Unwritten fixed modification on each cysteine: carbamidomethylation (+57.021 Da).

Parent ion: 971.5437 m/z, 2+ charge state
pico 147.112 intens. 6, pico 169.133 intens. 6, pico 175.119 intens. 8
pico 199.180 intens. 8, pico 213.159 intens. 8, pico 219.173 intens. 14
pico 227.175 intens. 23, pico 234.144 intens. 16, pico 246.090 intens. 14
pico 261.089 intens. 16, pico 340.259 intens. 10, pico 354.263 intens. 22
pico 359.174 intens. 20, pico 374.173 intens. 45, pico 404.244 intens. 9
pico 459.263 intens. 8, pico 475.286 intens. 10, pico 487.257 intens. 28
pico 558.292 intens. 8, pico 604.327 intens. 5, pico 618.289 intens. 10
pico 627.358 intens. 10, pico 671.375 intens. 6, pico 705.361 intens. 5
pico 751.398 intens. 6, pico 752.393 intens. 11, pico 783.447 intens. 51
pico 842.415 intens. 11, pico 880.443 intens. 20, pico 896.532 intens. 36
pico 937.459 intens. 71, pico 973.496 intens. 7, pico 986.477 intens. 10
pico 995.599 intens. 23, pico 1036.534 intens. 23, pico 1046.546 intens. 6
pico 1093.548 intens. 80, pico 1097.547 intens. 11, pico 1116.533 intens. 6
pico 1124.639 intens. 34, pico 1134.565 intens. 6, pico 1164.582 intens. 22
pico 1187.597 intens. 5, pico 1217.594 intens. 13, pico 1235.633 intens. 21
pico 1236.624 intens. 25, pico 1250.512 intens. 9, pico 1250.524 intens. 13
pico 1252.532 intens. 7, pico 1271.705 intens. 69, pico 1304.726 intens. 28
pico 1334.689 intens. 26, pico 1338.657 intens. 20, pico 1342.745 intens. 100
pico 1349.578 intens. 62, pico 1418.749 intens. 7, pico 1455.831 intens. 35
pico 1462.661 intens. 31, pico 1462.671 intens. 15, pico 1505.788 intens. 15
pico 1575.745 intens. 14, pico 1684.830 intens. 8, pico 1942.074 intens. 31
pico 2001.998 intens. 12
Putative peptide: MELLIAFEVIGVTLHTR 99%
Precursor mass error: -1.5 ppm
Intensity explained: 39%
Bond coverage: 11 of 16
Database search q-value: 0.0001
From protein: Integrin alpha-3 (ITGA3, P26006)
Position in protein: 714-730
Organism: Homo sapiens
Residues whose order the peaks leave open: M1-E2, G11-V12, T13-T16
Assignments:
pico 147.112 intens. 6 ?, pico 169.133 intens. 6 ?, pico 175.119 intens. 8 y1
pico 199.180 intens. 8 ?, pico 213.159 intens. 8 ?, pico 219.173 intens. 14 ?
pico 227.175 intens. 23 ?, pico 234.144 intens. 16 ?, pico 246.090 intens. 14 ?
pico 261.089 intens. 16 b2, pico 340.259 intens. 10 internal LLI, pico 354.263 intens. 22 ?
pico 359.174 intens. 20 ?, pico 374.173 intens. 45 b3, pico 404.244 intens. 9 ?
pico 459.263 intens. 8 a4, pico 475.286 intens. 10 ?, pico 487.257 intens. 28 b4
pico 558.292 intens. 8 ?, pico 604.327 intens. 5 ?, pico 618.289 intens. 10 ?
pico 627.358 intens. 10 y5, pico 671.375 intens. 6 b6, pico 705.361 intens. 5 ?
pico 751.398 intens. 6 ?, pico 752.393 intens. 11 ?, pico 783.447 intens. 51 y7
pico 842.415 intens. 11 ?, pico 880.443 intens. 20 ?, pico 896.532 intens. 36 y8
pico 937.459 intens. 71 ?, pico 973.496 intens. 7 ?, pico 986.477 intens. 10 ?
pico 995.599 intens. 23 y9, pico 1036.534 intens. 23 ?, pico 1046.546 intens. 6 b9
pico 1093.548 intens. 80 ?, pico 1097.547 intens. 11 ?, pico 1116.533 intens. 6 ?
pico 1124.639 intens. 34 y10, pico 1134.565 intens. 6 ?, pico 1164.582 intens. 22 ?
pico 1187.597 intens. 5 ?, pico 1217.594 intens. 13 ?, pico 1235.633 intens. 21 ?
pico 1236.624 intens. 25 ?, pico 1250.512 intens. 9 ?, pico 1250.524 intens. 13 ?
pico 1252.532 intens. 7 ?, pico 1271.705 intens. 69 y11, pico 1304.726 intens. 28 ?
pico 1334.689 intens. 26 ?, pico 1338.657 intens. 20 ?, pico 1342.745 intens. 100 y12
pico 1349.578 intens. 62 ?, pico 1418.749 intens. 7 ?, pico 1455.831 intens. 35 y13
pico 1462.661 intens. 31 ?, pico 1462.671 intens. 15 ?, pico 1505.788 intens. 15 ?
pico 1575.745 intens. 14 ?, pico 1684.830 intens. 8 ?, pico 1942.074 intens. 31 p
pico 2001.998 intens. 12 ?

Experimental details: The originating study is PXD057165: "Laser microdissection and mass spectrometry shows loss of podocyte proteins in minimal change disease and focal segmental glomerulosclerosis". The sample was obtained from Homo sapiens. Experimental condition: material: kidney glomeruli (laser-microdissected, FFPE biopsy); clinical group: membranous nephropathy. Proteolysis was carried out with trypsin. Measured on Q Exactive.